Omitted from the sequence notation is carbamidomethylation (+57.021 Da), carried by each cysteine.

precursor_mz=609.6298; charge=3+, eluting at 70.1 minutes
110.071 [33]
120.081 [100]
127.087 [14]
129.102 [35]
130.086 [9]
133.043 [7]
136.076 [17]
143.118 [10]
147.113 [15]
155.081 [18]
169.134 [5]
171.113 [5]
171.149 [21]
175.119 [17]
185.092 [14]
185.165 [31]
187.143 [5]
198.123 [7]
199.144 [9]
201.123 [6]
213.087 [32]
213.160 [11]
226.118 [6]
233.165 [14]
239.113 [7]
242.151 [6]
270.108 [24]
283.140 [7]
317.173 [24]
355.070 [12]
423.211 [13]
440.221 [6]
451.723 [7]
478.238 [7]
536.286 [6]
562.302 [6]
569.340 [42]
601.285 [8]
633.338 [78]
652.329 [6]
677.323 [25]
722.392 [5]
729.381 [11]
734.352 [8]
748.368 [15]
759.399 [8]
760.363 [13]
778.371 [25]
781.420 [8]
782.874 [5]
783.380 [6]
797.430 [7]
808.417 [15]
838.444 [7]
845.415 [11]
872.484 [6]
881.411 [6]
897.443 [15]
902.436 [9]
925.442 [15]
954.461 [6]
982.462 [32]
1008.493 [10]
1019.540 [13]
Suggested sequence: YRLEDTFGPDPTM(ox)IR
Match confidence: fairly high
Modifications: oxidation on M13 | Chemical formula: C80H123N21O26S | Mass error: +0.4 ppm | From protein: CCN family member 2 (CCN2, P29279) | Protein positions: 182-196 | Taxon: Homo sapiens | Measured neutral mass: 1825.868 Da | Order taken from the database: Y1-E4, T12-I14
Matched peaks: 120.081 (F immonium), 127.087 (internal GP-CO), 136.076 (Y immonium), 155.081 (internal GP), 175.119 (y1), 185.092 (internal PD-CO), 213.087 (internal PD), 270.108 (internal GPD), 317.173 (y5++), 423.211 (y7++), 451.723 (y8++), 536.286 (y4), 562.302 (b4), 569.340 (y5-CH4SO), 633.338 (y5), 677.323 (b5), 748.368 (y6), 760.363 (b6-H2O), 778.371 (b6), 781.420 (y7-CH4SO), 838.444 (y8-CH4SO), 845.415 (y7), 897.443 (a7), 902.436 (y8), 925.442 (b7), 954.461 (a8), 982.462 (b8)

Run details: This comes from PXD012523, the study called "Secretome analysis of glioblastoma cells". Sample origin: Homo sapiens. Experimental condition: strain: LN308 glioblastoma cell line; material: conditioned medium (secretome); medium: serum-free DMEM; extract: ethanol-precipitated proteins, tryptic digest. For digestion, trypsin was used. Instrument used: Q Exactive. Fragmentation used: HCD.